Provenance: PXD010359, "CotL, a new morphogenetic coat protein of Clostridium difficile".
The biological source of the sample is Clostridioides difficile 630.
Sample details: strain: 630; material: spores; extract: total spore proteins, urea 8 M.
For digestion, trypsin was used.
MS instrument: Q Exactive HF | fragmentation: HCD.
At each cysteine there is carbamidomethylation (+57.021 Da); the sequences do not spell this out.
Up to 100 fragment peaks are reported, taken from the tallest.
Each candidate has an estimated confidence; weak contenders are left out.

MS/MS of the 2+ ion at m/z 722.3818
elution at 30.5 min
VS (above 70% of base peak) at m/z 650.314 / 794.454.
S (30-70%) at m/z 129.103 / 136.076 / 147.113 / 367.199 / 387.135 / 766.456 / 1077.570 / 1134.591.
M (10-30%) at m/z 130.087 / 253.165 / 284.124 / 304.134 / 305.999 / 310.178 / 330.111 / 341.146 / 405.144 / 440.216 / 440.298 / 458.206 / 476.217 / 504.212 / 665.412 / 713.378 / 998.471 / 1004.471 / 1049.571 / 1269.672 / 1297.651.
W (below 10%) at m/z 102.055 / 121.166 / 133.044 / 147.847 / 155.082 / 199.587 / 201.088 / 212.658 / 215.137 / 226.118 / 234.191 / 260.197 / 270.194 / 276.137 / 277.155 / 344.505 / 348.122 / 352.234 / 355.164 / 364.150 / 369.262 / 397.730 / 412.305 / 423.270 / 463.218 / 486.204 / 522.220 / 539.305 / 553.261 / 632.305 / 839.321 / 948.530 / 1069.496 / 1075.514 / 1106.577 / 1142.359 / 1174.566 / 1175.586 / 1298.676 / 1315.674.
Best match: IRVAPQEPGEGYK, probability 99%
Precursor error: -1.9 ppm | Matched intensity: 72% | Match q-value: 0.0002 | Protein: Elongation factor G (fusA, Q18CF4) | Protein positions: 509-521 | Taxon: Clostridioides difficile | Neutral mass: 1442.749 Da
Explained peaks: y1 = 147.113; y2 = 310.178; y3 = 367.199; y5 = 553.261; y6 = 650.314; y9 = 1004.471; y10 = 1075.514; y11 = 1174.566; b2 = 270.194; b3 = 369.262; b4 = 440.298; b6 = 665.412; b7 = 794.454; b7²⁺ = 397.730; b9 = 948.530; b10 = 1077.570; b11 = 1134.591; b12 = 1297.651; y1-H2O = 129.103; y1-NH3 = 130.087; y6-H2O = 632.305; b2-NH3 = 253.165; b3-NH3 = 352.234; b4-NH3 = 423.270; a4 = 412.305; a7 = 766.456; a10 = 1049.571; prec-H2O²⁺ = 713.378; internal PG = 155.082; internal PQ = 226.118; internal EPG = 284.124; internal PGEG = 341.146; internal PQE = 355.164; internal PGEGY = 504.212; imm E = 102.055; imm Y = 136.076